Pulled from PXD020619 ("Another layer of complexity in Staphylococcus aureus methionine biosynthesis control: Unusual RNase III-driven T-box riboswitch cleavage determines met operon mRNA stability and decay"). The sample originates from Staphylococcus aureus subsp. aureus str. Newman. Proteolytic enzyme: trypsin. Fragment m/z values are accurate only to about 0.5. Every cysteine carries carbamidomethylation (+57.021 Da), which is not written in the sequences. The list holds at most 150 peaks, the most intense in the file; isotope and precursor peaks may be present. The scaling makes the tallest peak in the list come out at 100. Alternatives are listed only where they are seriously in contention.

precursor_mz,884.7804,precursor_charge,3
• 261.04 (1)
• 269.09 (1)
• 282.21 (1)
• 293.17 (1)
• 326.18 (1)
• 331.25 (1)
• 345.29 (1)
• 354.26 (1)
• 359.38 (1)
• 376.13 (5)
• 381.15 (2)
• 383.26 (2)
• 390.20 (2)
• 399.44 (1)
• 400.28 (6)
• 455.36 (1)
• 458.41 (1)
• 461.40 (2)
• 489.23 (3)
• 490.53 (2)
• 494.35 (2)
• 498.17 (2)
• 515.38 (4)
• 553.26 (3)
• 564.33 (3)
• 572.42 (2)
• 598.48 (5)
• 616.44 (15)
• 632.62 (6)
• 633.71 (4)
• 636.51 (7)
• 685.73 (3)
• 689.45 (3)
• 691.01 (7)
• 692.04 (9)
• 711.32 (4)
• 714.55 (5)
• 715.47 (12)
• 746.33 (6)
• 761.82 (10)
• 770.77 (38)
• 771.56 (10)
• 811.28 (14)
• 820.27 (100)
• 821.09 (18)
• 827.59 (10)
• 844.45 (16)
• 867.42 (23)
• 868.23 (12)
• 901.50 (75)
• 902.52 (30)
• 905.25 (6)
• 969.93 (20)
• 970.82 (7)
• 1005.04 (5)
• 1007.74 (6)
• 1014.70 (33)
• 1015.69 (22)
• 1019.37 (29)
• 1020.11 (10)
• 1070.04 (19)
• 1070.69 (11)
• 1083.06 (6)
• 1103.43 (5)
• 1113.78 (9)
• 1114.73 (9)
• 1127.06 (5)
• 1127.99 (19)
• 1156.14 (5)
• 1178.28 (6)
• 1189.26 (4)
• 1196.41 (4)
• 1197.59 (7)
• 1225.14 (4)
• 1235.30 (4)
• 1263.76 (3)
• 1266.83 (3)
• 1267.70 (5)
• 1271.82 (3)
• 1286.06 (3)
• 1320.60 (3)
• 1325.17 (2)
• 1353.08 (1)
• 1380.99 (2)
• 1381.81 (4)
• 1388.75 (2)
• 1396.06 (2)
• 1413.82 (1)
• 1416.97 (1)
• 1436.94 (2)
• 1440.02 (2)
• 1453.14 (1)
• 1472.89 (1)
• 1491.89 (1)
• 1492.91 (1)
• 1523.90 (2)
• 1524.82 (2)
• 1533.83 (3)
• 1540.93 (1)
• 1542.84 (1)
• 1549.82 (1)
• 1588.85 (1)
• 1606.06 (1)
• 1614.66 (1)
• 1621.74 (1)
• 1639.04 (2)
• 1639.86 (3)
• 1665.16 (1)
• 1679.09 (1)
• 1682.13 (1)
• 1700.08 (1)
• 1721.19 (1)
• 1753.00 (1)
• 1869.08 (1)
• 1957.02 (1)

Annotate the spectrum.
383.26 y3-NH3+, 400.28 y3+, 489.23 b4+, 515.38 y4+, 598.48 y5-H2O+, 616.44 y5+, 715.47 y6+, 770.77 b13++, 811.28 b14-H2O++, 820.27 b14++, 827.59 y7-NH3+, 844.45 y7+, 867.42 b15-H2O++, 901.50 y8+, 902.52 y8+ isotope, 905.25 b16++, 969.93 b17++, 1007.74 b8-NH3+, 1014.70 y9+, 1015.69 y9+ isotope, 1019.37 b18++, 1070.04 b19++, 1113.78 y10+, 1127.06 b20++, 1266.83 b10+, 1271.82 y12+, 1381.81 b11+

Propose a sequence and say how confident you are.
#1 FLDLFDK[Label:13C(6)15N(2)]HELDSAVIGEVTDTNR[Label:13C(6)15N(4)] (prob. 99%)